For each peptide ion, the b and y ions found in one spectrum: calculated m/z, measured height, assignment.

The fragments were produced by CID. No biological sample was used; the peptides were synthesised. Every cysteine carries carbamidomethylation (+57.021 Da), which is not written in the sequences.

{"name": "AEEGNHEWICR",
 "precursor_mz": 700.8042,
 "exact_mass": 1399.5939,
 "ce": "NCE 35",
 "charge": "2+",
 "peakList": [[1226.4895, 977, "b10"], [1200.5215, 1182, "y9"], [1071.4789, 2183, "y8"], [1066.4589, 3621, "b9"], [1014.4574, 779, "y7"], [953.3748, 3015, "b8"], [900.4145, 5547, "y6"], [767.2955, 4575, "b7"], [763.3556, 7881, "y5"], [665.2856, 1205, "y10²⁺"], [638.2529, 3484, "b6"], [634.3130, 9893, "y4"], [613.7484, 120, "b10²⁺"], [600.7643, 10000, "y9²⁺"], [536.2431, 4431, "y8²⁺"], [533.7331, 150, "b9²⁺"], [501.1940, 792, "b5"], [450.7109, 1862, "y6²⁺"], [448.2337, 4214, "y3"], [387.1510, 64, "b4"], [384.1514, 95, "b7²⁺"], [382.1814, 118, "y5²⁺"], [335.1496, 3445, "y2"], [330.1296, 242, "b3"], [201.0870, 177, "b2"]]}

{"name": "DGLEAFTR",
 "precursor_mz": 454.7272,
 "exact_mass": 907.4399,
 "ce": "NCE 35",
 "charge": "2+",
 "peakList": [[793.4203, 33, "y7"], [736.3988, 320, "y6"], [734.3356, 356, "b7"], [633.2878, 752, "b6"], [623.3148, 10000, "y5"], [494.2722, 6987, "y4"], [486.2195, 1744, "b5"], [423.2350, 3904, "y3"], [415.1823, 3650, "b4"], [397.2138, 1299, "y7²⁺"], [368.7030, 1614, "y6²⁺"], [312.1610, 166, "y5²⁺"], [286.1397, 3572, "b3"], [276.1666, 1270, "y2"], [175.1190, 312, "y1"], [173.0557, 238, "b2"]]}

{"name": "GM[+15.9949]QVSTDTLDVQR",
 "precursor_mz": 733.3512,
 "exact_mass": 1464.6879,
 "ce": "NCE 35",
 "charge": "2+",
 "peakList": [[1291.5835, 629, "b12"], [1261.6383, 737, "y11"], [1163.5249, 1399, "b11"], [1133.5797, 1742, "y10"], [1064.4564, 1171, "b10"], [1034.5112, 10000, "y9"], [949.4295, 2098, "b9"], [947.4792, 2883, "y8"], [846.4316, 2546, "y7"], [836.3455, 588, "b8"], [704.8405, 107, "y12²⁺"], [631.3228, 2360, "y11²⁺"], [630.3569, 1326, "y5"], [620.2708, 569, "b6"], [567.2935, 64, "y10²⁺"], [519.2231, 673, "b5"], [517.2729, 5435, "y4"], [474.2433, 91, "y8²⁺"], [432.1911, 3726, "b4"], [402.2459, 2096, "y3"], [366.2060, 13, "y6²⁺"], [333.1227, 1710, "b3"], [303.1775, 1595, "y2"], [205.0641, 65, "b2"]]}

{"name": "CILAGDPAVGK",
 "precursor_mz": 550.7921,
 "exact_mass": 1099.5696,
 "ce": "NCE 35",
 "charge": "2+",
 "peakList": [[954.4713, 114, "b10"], [940.5462, 57, "y10"], [897.4499, 1322, "b9"], [827.4622, 10000, "y9"], [798.3815, 200, "b8"], [727.3444, 44, "b7"], [714.3781, 6128, "y8"], [643.3409, 6147, "y7"], [630.2916, 1350, "b6"], [586.3195, 572, "y6"], [515.2646, 302, "b5"], [471.2926, 2847, "y5"], [458.2432, 2502, "b4"], [414.2347, 209, "y9²⁺"], [387.2061, 3325, "b3"], [374.2398, 59, "y4"], [322.1741, 13, "y7²⁺"], [303.2027, 220, "y3"], [274.1220, 4067, "b2"], [236.1499, 1, "y5²⁺"], [204.1343, 620, "y2"]]}

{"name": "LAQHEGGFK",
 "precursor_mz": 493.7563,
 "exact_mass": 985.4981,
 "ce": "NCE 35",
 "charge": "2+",
 "peakList": [[873.4213, 911, "y8"], [840.3999, 4380, "b8"], [802.3842, 3508, "y7"], [693.3315, 698, "b7"], [674.3256, 8081, "y6"], [636.3100, 604, "b6"], [579.2885, 2739, "b5"], [537.2667, 2878, "y5"], [450.2459, 2100, "b4"], [437.2143, 10000, "y8²⁺"], [408.2242, 3589, "y4"], [401.6957, 3020, "y7²⁺"], [351.2027, 625, "y3"], [347.1694, 498, "b7²⁺"], [337.6665, 701, "y6²⁺"], [318.6586, 194, "b6²⁺"], [313.1870, 1194, "b3"], [294.1812, 750, "y2"], [290.1479, 313, "b5²⁺"], [269.1370, 194, "y5²⁺"], [185.1284, 2021, "b2"], [147.1128, 812, "y1"]]}

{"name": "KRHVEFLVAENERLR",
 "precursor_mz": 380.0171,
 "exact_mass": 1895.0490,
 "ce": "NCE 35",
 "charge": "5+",
 "peakList": [[910.5258, 2, "b7"], [816.4323, 4, "y6"], [806.4337, 2, "y13²⁺"], [797.4417, 47, "b6"], [737.9042, 2, "y12²⁺"], [688.3701, 13, "y11²⁺"], [687.3896, 7, "y5"], [662.3621, 238, "b11²⁺"], [650.3733, 15, "b5"], [605.3406, 177, "b10²⁺"], [589.9919, 46, "y14³⁺"], [573.3467, 46, "y4"], [550.3146, 8, "y9²⁺"], [540.8193, 116, "b9²⁺"], [521.3307, 159, "b4"], [505.3007, 1213, "b8²⁺"], [493.7725, 1564, "y8²⁺"], [492.2719, 138, "y12³⁺"], [459.2491, 131, "y11³⁺"], [455.7665, 4753, "b7²⁺"], [444.3041, 10000, "y3"], [444.2383, 10000, "y7²⁺"], [441.9105, 139, "b11³⁺"], [422.2623, 122, "b3"], [416.2349, 214, "y10³⁺"], [408.7198, 1075, "y6²⁺"], [399.2245, 910, "b6²⁺"], [360.8819, 801, "b9³⁺"], [344.1985, 331, "y5²⁺"], [337.2029, 1077, "b8³⁺"], [329.5174, 818, "y8³⁺"], [325.6903, 78, "b5²⁺"], [304.1801, 325, "b7³⁺"], [296.4946, 662, "y7³⁺"], [288.2030, 249, "y2"], [287.1770, 93, "y4²⁺"], [285.2033, 95, "b2"], [272.8156, 78, "y6³⁺"], [261.1690, 58, "b4²⁺"], [229.8014, 21, "y5³⁺"], [222.6557, 51, "y3²⁺"], [175.1190, 309, "y1"], [143.1053, 32, "b2²⁺"], [141.4256, 16, "b3³⁺"]]}

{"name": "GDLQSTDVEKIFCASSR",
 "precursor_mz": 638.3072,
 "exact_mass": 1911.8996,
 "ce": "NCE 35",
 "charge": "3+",
 "peakList": [[1333.6635, 98, "b12"], [1196.6093, 30, "y10"], [1186.5950, 339, "b11"], [1097.5408, 4, "y9"], [1073.5110, 229, "b10"], [968.4982, 50, "y8"], [945.4160, 179, "b9"], [870.9329, 643, "y15²⁺"], [869.9012, 117, "b16²⁺"], [840.4033, 427, "y7"], [826.3853, 311, "b15²⁺"], [816.3734, 255, "b8"], [814.3909, 3735, "y14²⁺"], [782.8692, 617, "b14²⁺"], [750.3616, 10000, "y13²⁺"], [747.3506, 724, "b13²⁺"], [727.3192, 1936, "y6"], [717.3050, 323, "b7"], [706.8456, 1866, "y12²⁺"], [667.3353, 1477, "b12²⁺"], [656.3217, 1561, "y11²⁺"], [602.2780, 1085, "b6"], [598.8082, 759, "y10²⁺"], [593.8011, 924, "b11²⁺"], [580.2508, 3010, "y5"], [549.2740, 657, "y9²⁺"], [537.2591, 878, "b10²⁺"], [501.2303, 385, "b5"], [484.7527, 510, "y8²⁺"], [420.2201, 944, "y4"], [414.1983, 465, "b4"], [364.1632, 657, "y6²⁺"], [349.1830, 429, "y3"], [290.6290, 236, "y5²⁺"], [286.1397, 543, "b3"], [262.1510, 187, "y2"], [210.6137, 26, "y4²⁺"]]}

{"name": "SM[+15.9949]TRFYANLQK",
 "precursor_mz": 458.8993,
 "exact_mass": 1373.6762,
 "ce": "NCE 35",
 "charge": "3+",
 "peakList": [[1100.5193, 60, "b9"], [987.4353, 127, "b8"], [883.4672, 198, "y7"], [873.3923, 200, "b7"], [802.3552, 361, "b6"], [736.3988, 737, "y6"], [644.3293, 1493, "y10²⁺"], [639.2919, 663, "b5"], [614.7926, 261, "b10²⁺"], [573.3355, 3943, "y5"], [570.8116, 10000, "y9²⁺"], [550.7633, 779, "b9²⁺"], [520.2878, 726, "y8²⁺"], [502.2984, 2456, "y4"], [494.2213, 346, "b8²⁺"], [492.2235, 559, "b4"], [442.2372, 422, "y7²⁺"], [437.1998, 692, "b7²⁺"], [401.6812, 1219, "b6²⁺"], [388.2554, 1823, "y3"], [368.7030, 481, "y6²⁺"], [336.1224, 128, "b3"], [320.1496, 476, "b5²⁺"], [287.1714, 276, "y5²⁺"], [275.1714, 212, "y2"], [251.6528, 165, "y4²⁺"], [246.6154, 415, "b4²⁺"], [235.0747, 1171, "b2"], [194.6314, 21, "y3²⁺"], [147.1128, 285, "y1"], [138.0893, 13, "y2²⁺"]]}